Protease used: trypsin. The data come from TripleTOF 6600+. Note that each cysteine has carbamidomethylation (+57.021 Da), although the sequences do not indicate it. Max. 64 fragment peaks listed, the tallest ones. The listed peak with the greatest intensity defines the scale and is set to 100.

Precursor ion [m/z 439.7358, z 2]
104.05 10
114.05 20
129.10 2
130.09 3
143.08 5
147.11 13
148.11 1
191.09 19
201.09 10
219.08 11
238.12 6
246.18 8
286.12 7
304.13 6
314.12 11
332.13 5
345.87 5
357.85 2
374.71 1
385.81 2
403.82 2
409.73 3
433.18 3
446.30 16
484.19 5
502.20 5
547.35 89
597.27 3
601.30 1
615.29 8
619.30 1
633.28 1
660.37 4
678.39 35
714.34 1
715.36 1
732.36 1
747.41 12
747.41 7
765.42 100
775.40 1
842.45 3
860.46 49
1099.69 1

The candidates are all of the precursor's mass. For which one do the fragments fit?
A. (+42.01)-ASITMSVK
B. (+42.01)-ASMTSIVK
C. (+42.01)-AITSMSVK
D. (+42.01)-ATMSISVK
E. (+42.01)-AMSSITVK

Answer: B
Matched b and y ion counts: 8 for A, 11 for B, 6 for C, 8 for D and 7 for E.

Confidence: 99%
Explained peaks: 104.05 = imm. M, 114.05 = b1, 129.10 = y1-H2O, 130.09 = y1-NH3, 147.11 = y1, 191.09 = internal SM-CO, 201.09 = b2, 219.08 = internal SM, 246.18 = y2, 304.13 = a3, 314.12 = b3-H2O, 433.18 = b4, 446.30 = y4, 502.20 = b5-H2O, 547.35 = y5, 615.29 = b6-H2O, 633.28 = b6, 660.37 = y6-H2O, 678.39 = y6, 714.34 = b7-H2O, 732.36 = b7, 747.41 = y7-H2O, 765.42 = y7